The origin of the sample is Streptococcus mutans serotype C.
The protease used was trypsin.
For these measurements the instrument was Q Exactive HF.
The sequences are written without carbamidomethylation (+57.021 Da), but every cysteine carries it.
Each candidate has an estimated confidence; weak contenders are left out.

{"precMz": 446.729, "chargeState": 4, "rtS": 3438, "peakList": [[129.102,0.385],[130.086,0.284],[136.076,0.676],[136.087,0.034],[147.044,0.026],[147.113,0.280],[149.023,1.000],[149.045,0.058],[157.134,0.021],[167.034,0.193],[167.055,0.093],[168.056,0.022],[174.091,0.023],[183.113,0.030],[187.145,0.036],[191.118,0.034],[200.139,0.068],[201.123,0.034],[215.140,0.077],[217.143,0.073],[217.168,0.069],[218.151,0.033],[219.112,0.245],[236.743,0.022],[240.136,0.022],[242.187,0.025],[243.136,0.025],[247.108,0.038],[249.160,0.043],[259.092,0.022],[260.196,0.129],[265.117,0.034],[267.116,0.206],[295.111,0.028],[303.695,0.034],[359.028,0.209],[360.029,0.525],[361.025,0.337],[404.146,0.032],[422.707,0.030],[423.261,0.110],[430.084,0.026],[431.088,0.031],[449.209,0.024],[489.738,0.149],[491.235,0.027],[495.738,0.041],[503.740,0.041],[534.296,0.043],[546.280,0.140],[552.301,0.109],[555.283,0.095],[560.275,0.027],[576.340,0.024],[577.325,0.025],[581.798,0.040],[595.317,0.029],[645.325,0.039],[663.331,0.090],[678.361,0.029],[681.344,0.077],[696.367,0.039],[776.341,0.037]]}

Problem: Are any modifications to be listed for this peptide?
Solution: No.

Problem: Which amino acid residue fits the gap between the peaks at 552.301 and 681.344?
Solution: The separation is 129.043, consistent with glutamate (E) at residue mass 129.043.

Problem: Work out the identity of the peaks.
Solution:
| m/z | ion |
|---|---|
| 136.076 | immonium Y |
| 129.102 | y1-H2O |
| 130.086 | y1-NH3 |
| 147.113 | y1 |
| 267.116 | a2 |
| 260.196 | y2 |
| 423.261 | y3 |
| 552.301 | y4 |
| 663.331 | y5-H2O |
| 681.344 | y5 |
| 534.296 | y4-H2O |
| 495.738 | b8²⁺ |
| 776.341 | b6 |
| 295.111 | b2 |
| 242.187 | y2-H2O |

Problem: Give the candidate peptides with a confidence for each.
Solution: YMTKHDLTLEEYLK (confidence 99%)